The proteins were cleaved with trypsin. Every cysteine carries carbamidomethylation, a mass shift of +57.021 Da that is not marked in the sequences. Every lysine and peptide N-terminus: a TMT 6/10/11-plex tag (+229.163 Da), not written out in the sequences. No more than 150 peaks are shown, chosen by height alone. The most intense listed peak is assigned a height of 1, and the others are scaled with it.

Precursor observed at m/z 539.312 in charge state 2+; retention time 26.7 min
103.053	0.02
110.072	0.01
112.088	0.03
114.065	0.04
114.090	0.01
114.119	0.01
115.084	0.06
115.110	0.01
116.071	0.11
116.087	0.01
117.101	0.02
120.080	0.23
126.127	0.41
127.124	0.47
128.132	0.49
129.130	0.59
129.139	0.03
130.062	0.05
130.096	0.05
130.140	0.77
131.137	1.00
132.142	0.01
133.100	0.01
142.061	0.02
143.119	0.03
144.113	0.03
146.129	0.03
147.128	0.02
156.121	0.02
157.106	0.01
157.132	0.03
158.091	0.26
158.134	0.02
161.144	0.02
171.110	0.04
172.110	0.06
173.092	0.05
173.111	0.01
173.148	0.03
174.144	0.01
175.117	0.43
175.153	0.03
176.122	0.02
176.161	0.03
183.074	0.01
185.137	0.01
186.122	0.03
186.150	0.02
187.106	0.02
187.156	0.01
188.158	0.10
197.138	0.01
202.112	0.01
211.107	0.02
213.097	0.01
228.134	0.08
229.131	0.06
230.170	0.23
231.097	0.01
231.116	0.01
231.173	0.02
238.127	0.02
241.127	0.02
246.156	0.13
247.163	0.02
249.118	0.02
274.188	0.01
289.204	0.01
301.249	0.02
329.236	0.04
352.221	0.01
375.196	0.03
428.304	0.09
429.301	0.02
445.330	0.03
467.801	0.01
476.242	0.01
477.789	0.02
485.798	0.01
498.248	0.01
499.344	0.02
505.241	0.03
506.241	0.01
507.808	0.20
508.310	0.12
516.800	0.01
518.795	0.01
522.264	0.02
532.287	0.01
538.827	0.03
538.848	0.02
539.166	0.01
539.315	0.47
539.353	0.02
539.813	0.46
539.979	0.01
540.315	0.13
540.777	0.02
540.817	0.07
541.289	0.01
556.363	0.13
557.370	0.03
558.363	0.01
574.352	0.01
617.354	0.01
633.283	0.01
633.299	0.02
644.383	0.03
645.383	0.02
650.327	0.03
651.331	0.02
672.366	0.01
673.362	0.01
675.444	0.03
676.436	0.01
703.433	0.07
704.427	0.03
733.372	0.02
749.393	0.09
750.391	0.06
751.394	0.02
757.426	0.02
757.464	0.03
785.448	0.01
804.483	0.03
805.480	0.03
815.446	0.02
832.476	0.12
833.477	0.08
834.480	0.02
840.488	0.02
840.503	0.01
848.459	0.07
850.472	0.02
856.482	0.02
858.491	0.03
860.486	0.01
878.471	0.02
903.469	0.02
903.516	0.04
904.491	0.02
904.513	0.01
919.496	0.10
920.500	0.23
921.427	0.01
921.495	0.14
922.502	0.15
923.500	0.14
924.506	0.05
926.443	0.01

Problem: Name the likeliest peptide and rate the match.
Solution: VVAGFEAR
Confidence: very strong, 99%
Runners-up: nothing close

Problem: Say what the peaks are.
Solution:
tag reporter: 131.137
tag reporter: 130.140
tag reporter: 129.130
tag reporter: 128.132
parent^2+: 539.315
tag reporter: 127.124
parent^2+ M+1: 539.813
y_1: 175.117
tag reporter: 126.127
y_1-NH3: 158.091
Imm-F: 120.080
whole tag: 230.170
parent^2+ M+2: 540.315
b_4: 556.363
y_2: 246.156
b_6: 832.476
y_7: 749.393
b_2: 428.304
internal-VAG: 228.134
b_6 M+1: 833.477
parent^2+ M+3: 540.817
b_5: 703.433
y_2-NH3: 229.131
y_7 M+1: 750.391
b_7: 903.516
b_1: 329.236
Imm-R-NH3: 112.088
a_6: 804.483
b_4 M+1: 557.370
a_6 M+1: 805.480
y_6: 650.327
y_4-NH3: 505.241
tag reporter: 129.139
y_3: 375.196
y_1 M+1: 176.122
y_6 M+1: 651.331
y_7 M+2: 751.394
whole tag M+1: 231.173
y_4: 522.264
y_6-NH3: 633.299
a_1: 301.249
b_3: 499.344
b_6 M+2: 834.480
b_7 M+1: 904.513
y_4-NH3 M+1: 506.241
tag reporter M+1: 132.142

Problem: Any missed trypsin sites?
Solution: Count: 0.